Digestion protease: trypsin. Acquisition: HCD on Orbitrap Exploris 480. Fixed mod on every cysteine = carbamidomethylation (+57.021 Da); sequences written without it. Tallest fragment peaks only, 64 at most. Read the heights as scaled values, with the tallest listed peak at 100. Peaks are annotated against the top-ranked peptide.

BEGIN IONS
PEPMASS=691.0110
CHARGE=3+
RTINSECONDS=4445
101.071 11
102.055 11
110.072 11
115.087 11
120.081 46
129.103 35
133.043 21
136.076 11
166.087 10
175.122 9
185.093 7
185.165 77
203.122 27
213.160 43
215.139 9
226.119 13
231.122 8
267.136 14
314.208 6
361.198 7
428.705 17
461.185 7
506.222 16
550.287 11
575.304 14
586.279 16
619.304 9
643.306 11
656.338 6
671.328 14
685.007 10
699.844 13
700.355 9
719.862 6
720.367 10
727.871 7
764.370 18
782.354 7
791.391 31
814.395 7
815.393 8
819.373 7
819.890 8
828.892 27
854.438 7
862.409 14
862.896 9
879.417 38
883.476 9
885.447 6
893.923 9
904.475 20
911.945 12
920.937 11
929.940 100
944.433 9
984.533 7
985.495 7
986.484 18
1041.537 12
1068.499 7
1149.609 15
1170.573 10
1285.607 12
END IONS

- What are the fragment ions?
  * 102.055 = immonium E
* 110.072 = immonium H
* 185.165 = a2
* 213.160 = b2
* 215.139 = LT internal
* 314.208 = b3
* 461.185 = TTEE internal
* 506.222 = y4
* 619.304 = y5
* 643.306 = y11²⁺
* 685.007 = prec-H2O³⁺
* 699.844 = y12²⁺
* 764.370 = y13²⁺
* 791.391 = y7
* 819.890 = y14-H2O²⁺
* 828.892 = y14²⁺
* 879.417 = y15²⁺
* 904.475 = y8
* 920.937 = y16-H2O²⁺
* 929.940 = y16²⁺
* 986.484 = y17²⁺
* 1041.537 = y9
* 1170.573 = y10
* 1285.607 = y11

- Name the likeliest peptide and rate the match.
  VLTTEEIDEHLTAISERD (99%)

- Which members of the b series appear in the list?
  b2 and b3.

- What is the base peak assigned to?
  Peak at m/z 929.940, assigned y16²⁺: the last 16 residues (TTEEIDEHLTAISERD), charge 2+.

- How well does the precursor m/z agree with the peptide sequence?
  The mass error is -0.3 ppm, as the calculated m/z is 691.0112.

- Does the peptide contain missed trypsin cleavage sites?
  The count is 1, after R17.